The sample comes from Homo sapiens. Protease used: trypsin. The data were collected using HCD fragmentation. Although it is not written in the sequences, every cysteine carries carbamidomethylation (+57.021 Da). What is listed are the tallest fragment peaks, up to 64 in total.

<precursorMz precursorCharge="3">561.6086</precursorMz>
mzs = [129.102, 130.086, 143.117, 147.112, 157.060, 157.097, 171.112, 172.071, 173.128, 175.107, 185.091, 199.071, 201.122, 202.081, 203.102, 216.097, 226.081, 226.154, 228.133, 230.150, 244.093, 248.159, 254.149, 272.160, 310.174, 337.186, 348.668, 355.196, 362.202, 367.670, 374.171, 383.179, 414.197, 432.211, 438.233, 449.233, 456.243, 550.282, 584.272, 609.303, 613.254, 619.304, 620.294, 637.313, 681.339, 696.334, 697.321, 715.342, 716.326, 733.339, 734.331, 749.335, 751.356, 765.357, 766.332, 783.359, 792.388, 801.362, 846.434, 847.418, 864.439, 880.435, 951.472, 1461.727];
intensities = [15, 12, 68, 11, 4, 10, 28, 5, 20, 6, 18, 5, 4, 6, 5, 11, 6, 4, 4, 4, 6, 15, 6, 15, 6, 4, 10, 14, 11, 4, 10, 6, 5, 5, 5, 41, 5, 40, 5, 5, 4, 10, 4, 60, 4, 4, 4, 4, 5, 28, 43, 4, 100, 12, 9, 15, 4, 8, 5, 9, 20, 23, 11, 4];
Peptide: GLTTTGNSSLNSTSNTK
Probability correct: 99%
Alternative assignments: nothing close
PTMs: none; Monoisotopic mass: 1681.8119 Da; Precursor mass error: -4.7 ppm; Explained intensity: 77%; Cleavages seen: 11 of 16; Protein: Zinc finger RNA-binding protein (ZFR, Q96KR1); Position in protein: 468-484; Protein's organism: Homo sapiens; Neutral mass: 1681.804 Da; Order not shown by the fragments: G1-L2, T4-S8
Peak labels:
ion	m/z
y1 +K	147.11
y2 +T	248.16
y3 +N	362.20
y4 +S	449.23
y5 +T	550.28
y6 +S	637.31
y7 +N	751.36
y8 +L	864.44
y9 +S	951.47
b2 +GL	171.11
b3 +T	272.16
y1-H2O	129.10
y1-NH3	130.09
y2-H2O	230.15
y4-NH3	432.21
y6-H2O	619.30
y7-H2O	733.34
y7-NH3	734.33
y7-NH3^2	367.67
y8-H2O	846.43
y8-NH3	847.42
b3-H2O	254.15
b4-H2O	355.20
b5-H2O	456.24
a2	143.12
int GN	172.07
int SL-CO	173.13
int TT-CO	175.11
int TT-H2O	185.09
int SL	201.12
int NS	202.08
int TT	203.10
int NT	216.10
int LN	228.13